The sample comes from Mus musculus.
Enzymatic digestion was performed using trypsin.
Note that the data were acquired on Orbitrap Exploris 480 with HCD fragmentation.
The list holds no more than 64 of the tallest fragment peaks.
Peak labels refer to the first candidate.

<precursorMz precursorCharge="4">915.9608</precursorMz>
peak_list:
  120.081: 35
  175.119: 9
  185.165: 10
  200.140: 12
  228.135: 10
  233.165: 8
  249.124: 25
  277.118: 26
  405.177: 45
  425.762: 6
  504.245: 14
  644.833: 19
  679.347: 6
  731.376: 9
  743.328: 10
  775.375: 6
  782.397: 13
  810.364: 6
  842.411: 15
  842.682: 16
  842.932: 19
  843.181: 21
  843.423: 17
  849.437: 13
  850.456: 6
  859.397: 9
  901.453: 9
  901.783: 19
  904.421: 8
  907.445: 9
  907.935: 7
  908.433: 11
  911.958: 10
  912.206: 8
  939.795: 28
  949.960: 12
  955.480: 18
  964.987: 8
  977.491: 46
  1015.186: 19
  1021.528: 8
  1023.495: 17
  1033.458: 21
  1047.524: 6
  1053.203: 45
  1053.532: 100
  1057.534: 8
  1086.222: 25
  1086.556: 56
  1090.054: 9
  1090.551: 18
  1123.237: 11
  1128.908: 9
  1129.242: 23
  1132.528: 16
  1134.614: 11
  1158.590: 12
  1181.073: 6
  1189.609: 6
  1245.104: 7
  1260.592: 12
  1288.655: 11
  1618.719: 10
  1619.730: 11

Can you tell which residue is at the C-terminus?
That is arginine (R).

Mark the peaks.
[(175.119, "y1 +R"), (743.328, "y6"), (955.480, "y8 +IV"), (1288.655, "y11 +PHV"), (644.833, "y11^2"), (782.397, "y13^2 +FQ"), (908.433, "y15^2 +HD"), (964.987, "y16^2 +I"), (1021.528, "y17^2 +L"), (1090.054, "y18^2 +H"), (1158.590, "y19^2 +H"), (901.453, "y23^3"), (939.795, "y24^3 +D"), (977.491, "y25^3 +L"), (1015.186, "y26^3 +L"), (1053.203, "y27^3 +N"), (1086.222, "y28^3 +V"), (1128.908, "y29^3 +Q"), (277.118, "b2 +FE"), (405.177, "b3 +Q"), (504.245, "b4 +V"), (731.376, "b6 +NL"), (249.124, "a2"), (200.140, "internal QV-CO"), (228.135, "internal QV"), (120.081, "Imm-F"), (901.783, "y23^3 M+1"), (1053.532, "y27^3 M+1"), (1086.556, "y28^3 M+1"), (1090.551, "y18^2 M+1"), (1129.242, "y29^3 M+1")]

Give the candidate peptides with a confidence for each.
FEQVNLLDSEAVHHLIHDFQPHVIVHC[+57.0215]AAER - secure

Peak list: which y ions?
y1, y6, y8, y11, y13, y15, y16, y17, y18, y19, y23, y24, y25, y26, y27, y28 and y29.

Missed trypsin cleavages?
No missed sites.

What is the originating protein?
Methionine adenosyltransferase 2 subunit beta (Mat2b, Q99LB6), residues 67 to 97.